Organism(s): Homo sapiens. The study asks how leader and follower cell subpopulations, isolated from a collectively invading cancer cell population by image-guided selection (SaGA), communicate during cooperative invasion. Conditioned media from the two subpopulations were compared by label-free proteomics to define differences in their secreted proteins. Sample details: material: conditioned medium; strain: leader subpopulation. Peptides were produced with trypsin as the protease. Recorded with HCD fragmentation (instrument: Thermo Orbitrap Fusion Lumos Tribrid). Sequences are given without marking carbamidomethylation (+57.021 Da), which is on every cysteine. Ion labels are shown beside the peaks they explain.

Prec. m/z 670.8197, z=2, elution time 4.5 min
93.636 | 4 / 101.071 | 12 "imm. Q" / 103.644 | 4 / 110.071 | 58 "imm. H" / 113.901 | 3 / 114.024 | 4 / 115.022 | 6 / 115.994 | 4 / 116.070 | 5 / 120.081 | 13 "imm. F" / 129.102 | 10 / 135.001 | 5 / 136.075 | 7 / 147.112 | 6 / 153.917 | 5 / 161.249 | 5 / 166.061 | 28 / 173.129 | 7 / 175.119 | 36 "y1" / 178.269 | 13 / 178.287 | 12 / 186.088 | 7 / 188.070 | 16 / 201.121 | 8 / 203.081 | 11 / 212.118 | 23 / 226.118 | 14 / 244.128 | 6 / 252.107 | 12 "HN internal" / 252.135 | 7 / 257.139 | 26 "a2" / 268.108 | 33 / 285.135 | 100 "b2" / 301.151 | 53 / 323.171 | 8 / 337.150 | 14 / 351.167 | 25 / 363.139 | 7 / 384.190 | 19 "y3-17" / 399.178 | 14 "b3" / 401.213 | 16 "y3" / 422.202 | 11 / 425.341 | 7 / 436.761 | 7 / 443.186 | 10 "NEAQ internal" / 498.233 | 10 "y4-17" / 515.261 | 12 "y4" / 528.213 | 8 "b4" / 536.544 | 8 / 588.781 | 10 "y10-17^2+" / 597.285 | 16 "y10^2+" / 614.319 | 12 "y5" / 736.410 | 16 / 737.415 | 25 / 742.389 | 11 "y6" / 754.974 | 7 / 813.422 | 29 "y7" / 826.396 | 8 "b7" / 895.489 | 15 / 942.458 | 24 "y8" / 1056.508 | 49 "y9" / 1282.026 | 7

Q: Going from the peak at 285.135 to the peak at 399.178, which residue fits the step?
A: Difference 114.043, in line with asparagine (N) (residue mass 114.043).

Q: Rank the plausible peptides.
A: FHNEAQVNPER - confident, 99%

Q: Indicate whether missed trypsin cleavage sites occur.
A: No missed sites.

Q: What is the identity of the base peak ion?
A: Assignment for m/z 285.135: b2, i.e. the first 2 residues (FH), charge 1+.

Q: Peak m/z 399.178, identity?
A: m/z 399.178 is b3: the first 3 residues (FHN), charge 1+.